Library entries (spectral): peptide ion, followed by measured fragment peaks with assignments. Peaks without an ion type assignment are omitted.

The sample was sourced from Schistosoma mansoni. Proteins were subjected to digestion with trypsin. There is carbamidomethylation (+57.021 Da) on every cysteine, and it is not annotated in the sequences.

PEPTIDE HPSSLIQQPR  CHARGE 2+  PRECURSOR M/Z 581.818
84.045(133) <immonium Q-NH3>
86.097(727) <immonium L/I>
110.071(1000) <immonium H>
112.087(48) <immonium R-NH3>
158.092(52) <y1-NH3>
167.081(48) <PS-H2O internal>
173.129(38) <SL-CO internal>
175.119(256) <y1>
185.091(86) <PS internal>
201.123(130) <SL internal>
235.118(676) <b2>
255.144(103) <y2-NH3>
257.124(40) <QQ internal>
272.171(74) <y2>
528.293(89) <y4>
572.817(38) <p-H2O^2>
641.375(81) <y5>
841.490(179) <y7>
910.511(133) <y8-H2O>
928.521(292) <y8>
1025.572(357) <y9>
Est. probability: 0.99

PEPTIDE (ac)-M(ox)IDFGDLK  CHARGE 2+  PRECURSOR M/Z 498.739
84.081(164) <immonium K-NH3>
86.097(539) <immonium L/I>
120.081(149) <immonium F>
129.102(214) <y1-H2O>
130.086(93) <y1-NH3>
147.113(199) <y1>
162.059(127) <a1>
190.053(1000) <b1>
201.123(42) <ID-CO internal>
229.119(70) <ID internal>
235.108(51) <DF-CO internal>
242.186(52) <y2-H2O>
260.197(394) <y2>
263.103(65) <DF internal>
286.140(19) <GDL internal>
320.124(265) <DFG internal>
354.166(50) <b3-CH4SO>
375.224(52) <y3>
432.245(108) <y4>
433.209(21) <IDFG internal>
435.150(151) <DFGD internal>
579.313(439) <y5>
673.282(95) <b6-CH4SO>
676.331(18) <y6-H2O>
694.340(352) <y6>
807.424(334) <y7>
Est. probability: 0.99

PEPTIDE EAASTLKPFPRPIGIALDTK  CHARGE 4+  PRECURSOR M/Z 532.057
147.113(195) <y1>
173.092(95) <a2>
183.076(78) <b2-H2O>
230.150(104) <y2-H2O>
248.159(618) <y2>
363.187(138) <y3>
476.270(82) <y4>
498.282(53) <PFPR internal>
547.310(112) <y5>
927.549(68) <y9>
1163.691(68) <y11-NH3>
1180.693(412) <y11>
1327.778(80) <y12>
1406.817(93) <y13-H2O>
1424.837(1000) <y13>
1447.806(119) <b14-H2O>
1552.921(104) <y14>
Est. probability: 0.99

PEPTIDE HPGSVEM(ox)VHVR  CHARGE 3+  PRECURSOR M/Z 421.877
102.055(71) <immonium E>
110.071(1000) <immonium H>
127.086(26) <PG-CO internal>
155.081(53) <PG internal>
175.119(197) <y1>
209.140(27) <VH-CO internal>
224.103(32) <PGS-H2O internal>
235.118(122) <b2>
237.132(35) <VH internal>
242.113(60) <PGS internal>
274.130(49) <b3-H2O>
274.187(73) <y2>
361.160(24) <b4-H2O>
394.217(28) <y3-NH3>
411.245(219) <y3>
460.229(34) <b5-H2O>
478.237(23) <b5>
510.315(76) <y4>
589.271(44) <b6-H2O>
593.353(90) <y5-CH4SO>
607.286(22) <b6>
722.392(114) <y6-CH4SO>
786.393(28) <y6>
908.492(32) <y8-CH4SO>
965.511(114) <y9-CH4SO>
Est. probability: 0.90

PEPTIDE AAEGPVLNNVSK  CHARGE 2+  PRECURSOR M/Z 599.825
84.044(174) <immonium E-H2O>
84.081(155) <immonium K-NH3>
86.097(169) <immonium L/I>
102.055(310) <immonium E>
115.087(627) <a2>
127.087(114) <GP-CO internal>
129.102(153) <y1-H2O>
143.082(704) <b2>
147.113(140) <y1>
155.081(162) <GP internal>
159.077(72) <EG-CO internal>
169.134(236) <PV-CO internal>
173.092(74) <AE-CO internal>
187.072(102) <EG internal>
197.129(150) <PV internal>
201.087(93) <AE internal>
229.094(72) <NN internal>
234.145(237) <y2>
254.150(76) <GPV internal>
258.109(68) <AEG internal>
328.162(91) <NNV internal>
333.214(42) <y3>
342.177(42) <LNN internal>
424.256(43) <PVLN internal>
441.246(47) <VLNN internal>
447.256(122) <y4>
544.275(52) <y5-NH3>
561.300(602) <y5>
637.367(87) <PVLNNV internal>
674.383(1000) <y6>
773.450(331) <y7>
870.504(650) <y8>
927.526(719) <y9>
1056.571(53) <y10>
Est. probability: 0.99